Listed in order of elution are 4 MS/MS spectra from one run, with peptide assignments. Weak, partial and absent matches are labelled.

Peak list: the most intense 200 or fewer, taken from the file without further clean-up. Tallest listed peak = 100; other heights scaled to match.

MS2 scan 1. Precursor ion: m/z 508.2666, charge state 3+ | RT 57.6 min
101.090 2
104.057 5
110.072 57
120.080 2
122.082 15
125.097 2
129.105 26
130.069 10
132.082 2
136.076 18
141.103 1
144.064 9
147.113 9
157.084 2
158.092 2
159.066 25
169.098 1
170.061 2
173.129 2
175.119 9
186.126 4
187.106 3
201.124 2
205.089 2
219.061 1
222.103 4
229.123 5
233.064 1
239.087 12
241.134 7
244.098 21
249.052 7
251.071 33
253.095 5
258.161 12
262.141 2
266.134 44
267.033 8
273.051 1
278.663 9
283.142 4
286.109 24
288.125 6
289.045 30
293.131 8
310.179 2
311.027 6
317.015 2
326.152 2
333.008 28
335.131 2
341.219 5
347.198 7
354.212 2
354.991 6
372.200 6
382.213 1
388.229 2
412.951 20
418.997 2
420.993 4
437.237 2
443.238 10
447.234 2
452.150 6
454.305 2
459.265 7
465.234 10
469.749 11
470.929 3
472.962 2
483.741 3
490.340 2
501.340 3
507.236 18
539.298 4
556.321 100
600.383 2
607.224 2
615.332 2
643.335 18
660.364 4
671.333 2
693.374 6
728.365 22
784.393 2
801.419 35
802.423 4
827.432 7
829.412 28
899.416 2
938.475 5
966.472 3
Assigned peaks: 556.321 (y5), 110.072 (imm(H)), 801.419 (a8), 829.412 (b8), 643.335 (b7), 175.119 (y1), 278.663 (y5++), 459.265 (y4), 347.198 (y6++), 693.374 (y6), 938.475 (a9), 283.142 (int(PAN)), 539.298 (y5-NH3), 802.423 (a8 M+1), 966.472 (b9), 483.741 (b9++), 388.229 (y3), 158.092 (y1-NH3), 120.080 (b2-NH3++)
Peptide: RVGCIGGWHPANVR selected as M+1
Confidence in the match: likely

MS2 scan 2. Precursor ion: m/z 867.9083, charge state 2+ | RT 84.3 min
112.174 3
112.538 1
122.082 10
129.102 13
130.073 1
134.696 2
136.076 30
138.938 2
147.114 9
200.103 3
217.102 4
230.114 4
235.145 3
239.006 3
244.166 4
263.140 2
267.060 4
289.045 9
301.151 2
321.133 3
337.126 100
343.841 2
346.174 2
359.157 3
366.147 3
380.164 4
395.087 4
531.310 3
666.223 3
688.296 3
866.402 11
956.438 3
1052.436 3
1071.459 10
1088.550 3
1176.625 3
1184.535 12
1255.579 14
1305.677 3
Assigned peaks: 136.076 (imm(Y)), 1255.579 (y10), 129.102 (y1-H2O), 1184.535 (y9), 1071.459 (y8), 147.114 (y1), 380.164 (b3), 217.102 (b2), 366.147 (int(CYV)), 956.438 (y7)
Peptide: LCYVALDYEEEMKK selected as M+1
Confidence in the match: near certain
Chemical formula: C77H120N16O25S2 | Explained intensity: 34%

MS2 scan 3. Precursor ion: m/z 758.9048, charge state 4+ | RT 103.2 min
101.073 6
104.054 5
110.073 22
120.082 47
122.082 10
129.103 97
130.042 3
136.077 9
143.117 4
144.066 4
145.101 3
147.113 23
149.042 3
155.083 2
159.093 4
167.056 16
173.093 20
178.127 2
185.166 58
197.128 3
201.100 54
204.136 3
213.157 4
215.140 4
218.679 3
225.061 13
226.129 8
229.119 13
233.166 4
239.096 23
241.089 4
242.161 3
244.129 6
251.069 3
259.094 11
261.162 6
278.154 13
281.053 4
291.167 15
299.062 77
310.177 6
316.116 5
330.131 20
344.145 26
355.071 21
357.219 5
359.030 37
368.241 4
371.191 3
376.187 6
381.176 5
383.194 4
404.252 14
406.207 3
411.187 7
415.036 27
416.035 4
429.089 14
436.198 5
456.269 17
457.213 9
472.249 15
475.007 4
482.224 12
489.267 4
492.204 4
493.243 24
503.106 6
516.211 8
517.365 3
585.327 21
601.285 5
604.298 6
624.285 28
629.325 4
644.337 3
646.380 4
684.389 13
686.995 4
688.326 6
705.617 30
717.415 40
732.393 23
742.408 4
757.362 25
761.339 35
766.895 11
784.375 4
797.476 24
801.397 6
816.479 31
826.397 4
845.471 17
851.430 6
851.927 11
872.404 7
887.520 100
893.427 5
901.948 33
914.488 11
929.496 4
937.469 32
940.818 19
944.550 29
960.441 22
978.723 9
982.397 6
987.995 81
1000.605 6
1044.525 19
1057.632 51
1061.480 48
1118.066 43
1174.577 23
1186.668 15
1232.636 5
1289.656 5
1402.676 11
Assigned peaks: 129.103 (y1-H2O), 987.995 (y18++), 185.166 (a2), 1057.632 (b9), 1061.480 (y9), 120.082 (imm(F)), 1118.066 (y20++), 761.339 (y6), 901.948 (y16++), 937.469 (y17++), 705.617 (y25++++), 944.550 (b8), 624.285 (y5), 344.145 (int(DID)), 493.243 (y4), 797.476 (b7), 147.113 (y1), 1174.577 (y10), 110.073 (imm(H)), 960.441 (y8), 1044.525 (y19++), 684.389 (b6), 278.154 (y2), 851.927 (y15++ M+1), 1402.676 (y12), 851.430 (y15++), 376.187 (int(DIF)), 101.073 (imm(Q)), 436.198 (y7-H2O++), 893.427 (y16-NH3++), 381.176 (y6++), 104.054 (imm(M)), 213.157 (b2), 742.408 (b14-H2O++), 644.337 (y11++), 406.207 (y3)
Peptide: VIKDIDIFITATGNKDIITAQHMSQMK selected as M+1
Confidence in the match: near certain
Chemical formula: C133H223N35O41S2 | Explained intensity: 47%

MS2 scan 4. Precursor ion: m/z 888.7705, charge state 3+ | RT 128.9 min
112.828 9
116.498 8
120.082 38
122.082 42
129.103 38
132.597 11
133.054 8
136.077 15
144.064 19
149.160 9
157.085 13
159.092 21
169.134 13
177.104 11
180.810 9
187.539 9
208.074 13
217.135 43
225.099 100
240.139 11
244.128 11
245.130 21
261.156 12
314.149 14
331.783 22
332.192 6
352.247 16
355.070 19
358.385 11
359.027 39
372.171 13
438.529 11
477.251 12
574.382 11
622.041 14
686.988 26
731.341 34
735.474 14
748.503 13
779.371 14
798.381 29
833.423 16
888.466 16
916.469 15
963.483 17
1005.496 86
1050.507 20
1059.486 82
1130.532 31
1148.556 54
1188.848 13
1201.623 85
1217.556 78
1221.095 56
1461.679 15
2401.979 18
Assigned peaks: 1005.496 (b8), 1201.623 (b10), 1059.486 (y10), 1217.556 (y12), 217.135 (int(PF-CO)), 129.103 (y1-H2O), 120.082 (imm(F)), 731.341 (y14++), 1130.532 (y11), 798.381 (y7), 245.130 (int(PF)), 159.092 (imm(W)), 963.483 (y19-NH3++), 833.423 (b6), 1461.679 (y14), 136.077 (imm(Y)), 916.469 (b7-H2O), 261.156 (y2), 477.251 (y4), 244.128 (y2-NH3), 240.139 (b2-H2O)
Peptide: KEWFELTAPVPFSAGGFGYTCINK selected as M+2
Confidence in the match: very likely
Chemical formula: C126H180N28O34S | Explained intensity: 51%

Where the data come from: The sample under study is from Paramecium tetraurelia. The study examines the role of the Spt4-Spt5 elongation complex in germline non-coding transcription during meiosis in Paramecium tetraurelia. Cells expressing 3xFLAG-tagged Spt4mB or Spt5m, and control cells, were harvested at the start of the sexual cycle, and anti-FLAG pull-downs were analysed by mass spectrometry to identify interacting proteins. Conditions of this sample: material: whole-cell extract; time: beginning of sexual cycle (meiosis); medium: WGP medium, then starved; extract: anti-FLAG immunoprecipitate. Peptides were generated by digestion with trypsin. Measured on Q Exactive.